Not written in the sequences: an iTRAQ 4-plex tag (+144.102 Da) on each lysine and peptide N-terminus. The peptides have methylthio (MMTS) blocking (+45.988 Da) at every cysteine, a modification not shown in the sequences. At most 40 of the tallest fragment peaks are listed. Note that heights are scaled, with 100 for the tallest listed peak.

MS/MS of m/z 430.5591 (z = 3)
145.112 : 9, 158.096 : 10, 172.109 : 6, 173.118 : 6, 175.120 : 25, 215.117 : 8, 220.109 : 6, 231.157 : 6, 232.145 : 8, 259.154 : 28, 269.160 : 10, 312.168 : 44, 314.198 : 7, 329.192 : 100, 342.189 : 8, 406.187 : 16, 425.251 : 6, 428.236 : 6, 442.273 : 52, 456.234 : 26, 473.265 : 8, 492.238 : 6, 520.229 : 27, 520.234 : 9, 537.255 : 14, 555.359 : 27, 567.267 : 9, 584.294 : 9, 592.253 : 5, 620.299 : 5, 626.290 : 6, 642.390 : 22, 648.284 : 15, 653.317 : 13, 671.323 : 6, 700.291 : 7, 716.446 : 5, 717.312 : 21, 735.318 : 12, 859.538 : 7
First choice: NM(ox)NQSLLPGR
Certainty: 0.99
Molecular formula: C50[13C]3H92N17[15N]O17S | Calculated monoisotopic mass: 1288.6680 Da | Precursor mass error: -9.7 ppm | Matched intensity: 74% | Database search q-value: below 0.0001 | Measured neutral mass: 1288.655 Da | Residues the ladder does not order: P8-G9
Interpreted peaks:
- y_1+, 175.120
- y_3+, 329.192
- y_4+, 442.273
- y_5+, 555.359
- y_6+, 642.390
- b_1+, 259.154
- b_2+, 406.187
- b_3+, 520.229
- b_4+, 648.284
- b_5+, 735.318
- y_2-NH3+, 215.117
- y_3-NH3+, 312.168
- y_4-NH3+, 425.251
- b_2-CH4SO+, 342.189
- b_3-CH4SO+, 456.234
- b_5-CH4SO+, 671.323
- b_5-H2O+, 717.312
- a_1+, 231.157
- a_3+, 492.238

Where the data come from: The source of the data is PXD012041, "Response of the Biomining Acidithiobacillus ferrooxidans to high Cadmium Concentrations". The material is from Acidithiobacillus ferrooxidans ATCC 53993. Proteolysis was carried out with trypsin. Acquired on TripleTOF 5600.